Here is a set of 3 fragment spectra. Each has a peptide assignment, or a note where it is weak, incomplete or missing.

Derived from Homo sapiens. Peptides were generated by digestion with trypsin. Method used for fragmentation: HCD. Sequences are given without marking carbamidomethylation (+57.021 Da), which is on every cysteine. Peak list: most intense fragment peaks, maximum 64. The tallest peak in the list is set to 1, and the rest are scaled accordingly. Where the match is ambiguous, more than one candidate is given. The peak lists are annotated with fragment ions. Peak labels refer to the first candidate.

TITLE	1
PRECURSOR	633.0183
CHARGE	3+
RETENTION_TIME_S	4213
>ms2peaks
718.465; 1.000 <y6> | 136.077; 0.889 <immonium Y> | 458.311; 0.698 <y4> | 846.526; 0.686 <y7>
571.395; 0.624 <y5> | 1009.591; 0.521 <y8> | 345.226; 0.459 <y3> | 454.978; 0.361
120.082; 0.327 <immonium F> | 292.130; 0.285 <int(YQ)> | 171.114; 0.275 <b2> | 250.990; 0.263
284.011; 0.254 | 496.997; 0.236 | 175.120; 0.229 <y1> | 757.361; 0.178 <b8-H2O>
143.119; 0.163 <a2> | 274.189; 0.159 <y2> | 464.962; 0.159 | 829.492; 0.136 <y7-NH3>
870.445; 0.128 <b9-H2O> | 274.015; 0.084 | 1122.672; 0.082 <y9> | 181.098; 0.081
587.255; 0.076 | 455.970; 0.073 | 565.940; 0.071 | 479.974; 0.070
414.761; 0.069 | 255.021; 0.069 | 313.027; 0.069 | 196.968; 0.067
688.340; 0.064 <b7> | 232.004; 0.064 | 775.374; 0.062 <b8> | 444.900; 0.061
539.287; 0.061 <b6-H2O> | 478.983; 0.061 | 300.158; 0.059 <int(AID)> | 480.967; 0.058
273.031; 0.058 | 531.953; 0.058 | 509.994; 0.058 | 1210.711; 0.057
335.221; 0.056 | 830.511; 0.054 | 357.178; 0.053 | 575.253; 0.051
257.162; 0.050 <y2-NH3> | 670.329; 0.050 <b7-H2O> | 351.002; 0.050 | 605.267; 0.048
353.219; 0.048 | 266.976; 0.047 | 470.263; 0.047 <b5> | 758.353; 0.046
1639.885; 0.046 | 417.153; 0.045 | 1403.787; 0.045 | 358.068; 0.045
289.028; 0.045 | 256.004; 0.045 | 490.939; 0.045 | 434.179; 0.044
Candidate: VAIDASMSIYQFLIAVR
Certainty: 99%
PTMs: none
Precursor mass error: +8.0 ppm
Bonds covered: 12 of 16
Protein's organism: Homo sapiens

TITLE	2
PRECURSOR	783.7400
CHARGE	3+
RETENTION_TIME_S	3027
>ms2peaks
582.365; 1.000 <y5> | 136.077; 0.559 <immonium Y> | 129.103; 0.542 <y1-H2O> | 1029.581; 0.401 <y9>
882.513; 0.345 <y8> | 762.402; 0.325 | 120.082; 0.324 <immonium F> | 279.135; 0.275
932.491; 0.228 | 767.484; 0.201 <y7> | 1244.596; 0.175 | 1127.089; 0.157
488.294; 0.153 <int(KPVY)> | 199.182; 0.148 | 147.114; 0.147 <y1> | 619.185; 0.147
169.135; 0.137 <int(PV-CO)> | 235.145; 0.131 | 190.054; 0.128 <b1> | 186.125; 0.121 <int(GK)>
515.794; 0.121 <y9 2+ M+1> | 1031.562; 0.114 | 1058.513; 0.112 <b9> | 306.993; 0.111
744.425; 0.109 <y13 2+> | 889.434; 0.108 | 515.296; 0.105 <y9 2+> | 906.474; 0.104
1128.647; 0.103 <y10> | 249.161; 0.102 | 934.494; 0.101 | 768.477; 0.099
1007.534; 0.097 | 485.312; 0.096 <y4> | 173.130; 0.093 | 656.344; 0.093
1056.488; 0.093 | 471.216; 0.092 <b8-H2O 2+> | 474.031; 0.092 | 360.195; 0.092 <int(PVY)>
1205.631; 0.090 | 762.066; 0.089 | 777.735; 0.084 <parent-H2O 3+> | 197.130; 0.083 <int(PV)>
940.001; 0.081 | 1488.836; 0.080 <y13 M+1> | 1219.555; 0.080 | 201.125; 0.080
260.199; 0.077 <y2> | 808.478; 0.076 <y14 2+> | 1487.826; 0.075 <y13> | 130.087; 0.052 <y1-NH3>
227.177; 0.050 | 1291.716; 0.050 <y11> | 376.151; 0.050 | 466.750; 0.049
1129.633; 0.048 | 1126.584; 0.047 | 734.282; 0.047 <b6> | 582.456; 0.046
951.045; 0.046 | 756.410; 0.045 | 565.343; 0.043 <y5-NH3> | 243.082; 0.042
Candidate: [Acetyl]-M[Oxidation]MENGIKPVYVFDGKPPQLK
Certainty: 80%
Next best: [Acetyl]-MM[Oxidation]ENGIKPVYVFDGKPPQLK, probability 15%
The fragments leave the site open.
Protein's organism: Homo sapiens

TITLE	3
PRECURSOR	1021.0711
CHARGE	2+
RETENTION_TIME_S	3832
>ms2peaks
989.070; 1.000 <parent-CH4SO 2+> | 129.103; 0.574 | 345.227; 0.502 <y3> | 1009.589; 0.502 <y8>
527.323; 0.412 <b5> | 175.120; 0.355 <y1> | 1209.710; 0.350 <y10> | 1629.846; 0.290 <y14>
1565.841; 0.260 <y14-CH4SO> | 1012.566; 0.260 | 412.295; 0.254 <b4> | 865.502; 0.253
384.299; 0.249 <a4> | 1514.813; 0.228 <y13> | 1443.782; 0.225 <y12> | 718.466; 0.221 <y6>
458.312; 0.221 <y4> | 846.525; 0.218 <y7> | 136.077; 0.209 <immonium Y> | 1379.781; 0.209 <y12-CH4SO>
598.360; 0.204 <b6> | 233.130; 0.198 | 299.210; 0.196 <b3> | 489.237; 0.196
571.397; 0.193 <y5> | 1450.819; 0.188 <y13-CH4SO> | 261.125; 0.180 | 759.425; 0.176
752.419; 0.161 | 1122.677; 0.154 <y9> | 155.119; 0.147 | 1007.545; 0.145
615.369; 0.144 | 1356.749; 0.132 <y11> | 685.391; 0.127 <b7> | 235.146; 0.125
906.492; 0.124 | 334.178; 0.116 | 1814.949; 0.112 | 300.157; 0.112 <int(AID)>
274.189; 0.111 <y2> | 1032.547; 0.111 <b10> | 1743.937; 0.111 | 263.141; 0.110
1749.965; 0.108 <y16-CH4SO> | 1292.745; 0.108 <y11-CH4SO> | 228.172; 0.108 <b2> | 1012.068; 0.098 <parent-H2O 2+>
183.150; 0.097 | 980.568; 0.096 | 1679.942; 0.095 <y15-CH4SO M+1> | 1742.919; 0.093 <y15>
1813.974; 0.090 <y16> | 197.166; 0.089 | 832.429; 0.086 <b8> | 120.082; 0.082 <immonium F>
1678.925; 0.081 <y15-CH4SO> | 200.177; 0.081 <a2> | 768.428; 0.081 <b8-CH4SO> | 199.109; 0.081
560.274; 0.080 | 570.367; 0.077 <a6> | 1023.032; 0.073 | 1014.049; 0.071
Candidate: KVAIDASM[Oxidation]SIYQFLIAVR
Certainty: 99%
PTMs: oxidation on M8
Precursor mass error: +9.7 ppm
Bonds covered: 16 of 17
Protein's organism: Homo sapiens